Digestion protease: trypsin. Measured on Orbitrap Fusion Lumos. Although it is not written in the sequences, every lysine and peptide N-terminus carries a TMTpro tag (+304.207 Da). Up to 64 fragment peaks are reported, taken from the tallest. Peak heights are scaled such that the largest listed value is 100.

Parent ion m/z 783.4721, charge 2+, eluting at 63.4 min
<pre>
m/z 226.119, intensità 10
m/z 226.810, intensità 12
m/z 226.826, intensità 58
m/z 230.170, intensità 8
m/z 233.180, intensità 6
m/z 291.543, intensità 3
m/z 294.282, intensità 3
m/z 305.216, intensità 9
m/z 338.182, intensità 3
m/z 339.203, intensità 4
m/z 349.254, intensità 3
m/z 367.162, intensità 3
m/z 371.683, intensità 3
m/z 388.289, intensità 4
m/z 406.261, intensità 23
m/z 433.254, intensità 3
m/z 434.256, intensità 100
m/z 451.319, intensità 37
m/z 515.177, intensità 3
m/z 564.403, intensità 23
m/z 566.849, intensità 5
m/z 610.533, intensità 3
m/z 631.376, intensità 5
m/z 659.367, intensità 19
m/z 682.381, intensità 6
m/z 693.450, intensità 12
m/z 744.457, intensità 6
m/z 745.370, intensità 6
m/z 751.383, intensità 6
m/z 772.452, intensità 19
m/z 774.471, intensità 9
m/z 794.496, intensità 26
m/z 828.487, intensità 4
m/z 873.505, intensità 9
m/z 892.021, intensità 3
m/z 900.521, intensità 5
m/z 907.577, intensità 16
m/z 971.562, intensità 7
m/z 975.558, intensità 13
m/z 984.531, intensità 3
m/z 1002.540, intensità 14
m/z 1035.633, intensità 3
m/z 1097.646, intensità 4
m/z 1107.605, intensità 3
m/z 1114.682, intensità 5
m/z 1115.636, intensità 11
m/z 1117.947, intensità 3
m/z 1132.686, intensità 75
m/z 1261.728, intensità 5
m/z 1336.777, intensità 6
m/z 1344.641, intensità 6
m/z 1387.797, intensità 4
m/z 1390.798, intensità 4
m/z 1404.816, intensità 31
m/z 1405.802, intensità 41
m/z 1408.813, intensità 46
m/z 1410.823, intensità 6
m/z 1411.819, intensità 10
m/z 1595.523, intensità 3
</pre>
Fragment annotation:
451.319 y1
564.403 y2
693.450 y3
794.496 y4
907.577 y5
1035.633 y6
1132.686 y7
566.849 y7^2+
434.256 b1
659.367 b3
772.452 b4
873.505 b5
1002.540 b6
1115.636 b7
1114.682 y7-H2O
984.531 b6-H2O
406.261 a1
631.376 a3
744.457 a4
774.471 prec-H2O^2+
226.119 internal PQ
339.203 internal PQL
682.381 internal PQLTEL
305.216 tag ion
Potential peptides:
- EPQLTELK - very strong, 99%
Modifications: only the fixed ones | Chemical formula: C58[13C]14H122N12[15N]4O21 | Calculated mass: 1564.9322 Da | Intensity explained: 58% | Cleavages seen: 7 of 7 | Precursor neutral mass: 1564.930 Da | Residues the ladder does not order: none